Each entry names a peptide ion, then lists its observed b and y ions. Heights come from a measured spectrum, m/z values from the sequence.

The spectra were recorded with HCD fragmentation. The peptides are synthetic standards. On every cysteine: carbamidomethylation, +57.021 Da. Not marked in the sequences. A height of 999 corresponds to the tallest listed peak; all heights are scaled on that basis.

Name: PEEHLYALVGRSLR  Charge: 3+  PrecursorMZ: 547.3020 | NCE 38
175.119 340 y1
227.103 400 b2
288.203 30 y2
294.682 10 y5(2+)
303.648 20 b5(2+)
344.217 30 y6(2+)
356.145 170 b3
375.235 80 y3
400.759 60 y7(2+)
420.698 40 b7(2+)
436.277 190 y8(2+)
493.204 120 b4
517.809 919 y9(2+)
531.336 30 y4
574.351 999 y10(2+)
588.358 60 y5
606.288 70 b5
642.880 709 y11(2+)
687.426 50 y6
707.402 689 y12(2+)
771.923 649 y13(2+)
800.510 40 y7
840.389 40 b7
871.547 70 y8
953.473 20 b8
1034.611 120 y9
1147.695 50 y10

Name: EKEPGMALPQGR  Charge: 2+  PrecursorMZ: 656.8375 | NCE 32
175.119 30 y1
232.140 20 y2
258.145 90 b2
387.187 350 b3
457.252 300 y4
463.747 120 y9(2+)
570.336 100 y5
592.316 20 y11(2+)
641.373 150 y6
772.413 40 y7
829.435 90 y8
856.423 10 b8
926.488 999 y9
1055.530 160 y10

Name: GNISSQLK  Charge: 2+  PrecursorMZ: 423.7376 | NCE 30
147.113 280 y1
172.072 689 b2
260.197 320 y2
285.156 50 b3
372.188 10 b4
388.255 50 y3
475.287 450 y4
562.320 999 y5
675.404 280 y6

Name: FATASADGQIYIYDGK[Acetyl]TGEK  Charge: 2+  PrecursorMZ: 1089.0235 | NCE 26
219.113 100 b2
320.160 120 b3
333.177 130 y3
391.198 50 b4
434.225 150 y4
661.352 350 y6
664.294 60 b7
776.378 260 y7
849.374 120 b9
939.442 649 y8
962.458 210 b10
1052.526 380 y9
1125.521 50 b11
1215.589 999 y10
1328.673 380 y11
1456.732 50 y12
1513.753 230 y13
1628.780 220 y14
1699.817 150 y15
1786.849 150 y16